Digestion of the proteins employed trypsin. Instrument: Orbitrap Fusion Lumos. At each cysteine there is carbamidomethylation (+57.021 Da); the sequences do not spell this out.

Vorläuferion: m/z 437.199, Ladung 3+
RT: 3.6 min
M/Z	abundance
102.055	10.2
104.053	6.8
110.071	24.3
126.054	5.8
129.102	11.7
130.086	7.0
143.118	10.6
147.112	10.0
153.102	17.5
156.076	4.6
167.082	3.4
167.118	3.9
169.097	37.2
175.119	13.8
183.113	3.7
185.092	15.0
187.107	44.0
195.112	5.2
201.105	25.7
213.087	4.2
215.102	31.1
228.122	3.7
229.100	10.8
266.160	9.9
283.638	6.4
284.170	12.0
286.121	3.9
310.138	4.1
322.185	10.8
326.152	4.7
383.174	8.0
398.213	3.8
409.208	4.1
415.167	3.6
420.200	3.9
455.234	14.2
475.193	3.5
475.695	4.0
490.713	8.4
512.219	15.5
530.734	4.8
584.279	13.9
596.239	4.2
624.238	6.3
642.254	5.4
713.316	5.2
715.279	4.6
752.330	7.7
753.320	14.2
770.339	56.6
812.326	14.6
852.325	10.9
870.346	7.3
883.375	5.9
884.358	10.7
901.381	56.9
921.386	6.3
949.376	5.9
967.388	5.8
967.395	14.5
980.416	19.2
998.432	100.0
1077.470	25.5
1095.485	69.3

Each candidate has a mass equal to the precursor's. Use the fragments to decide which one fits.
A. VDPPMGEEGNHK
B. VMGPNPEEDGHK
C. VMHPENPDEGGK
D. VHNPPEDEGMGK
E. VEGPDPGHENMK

A
The number of matched b and y ions is 13 for A, 2 for B, 1 for C, 1 for D and 1 for E.

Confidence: very high
Peak annotations: 102.055 = immonium E, 104.053 = immonium M, 110.071 = immonium H, 129.102 = y1-H2O, 130.086 = y1-NH3, 147.112 = y1, 167.118 = int(PP-CO), 185.092 = int(DP-CO), 187.107 = a2, 195.112 = int(PP), 201.105 = int(PM-CO), 213.087 = int(DP), 215.102 = b2, 228.122 = y4²⁺, 229.100 = int(PM), 266.160 = y2-H2O, 283.638 = y5-H2O²⁺, 284.170 = y2, 286.121 = int(PMG), 310.138 = int(DPP), 326.152 = int(PPM), 383.174 = int(PPMG), 398.213 = y3, 409.208 = b4, 455.234 = y4, 490.713 = y9-H2O²⁺, 512.219 = int(PPMGE), 584.279 = y5, 713.316 = y6, 752.330 = y7-H2O, 753.320 = y7-NH3, 770.339 = y7, 883.375 = y8-H2O, 884.358 = y8-NH3, 901.381 = y8, 980.416 = y9-H2O, 998.432 = y9, 1077.470 = y10-H2O, 1095.485 = y10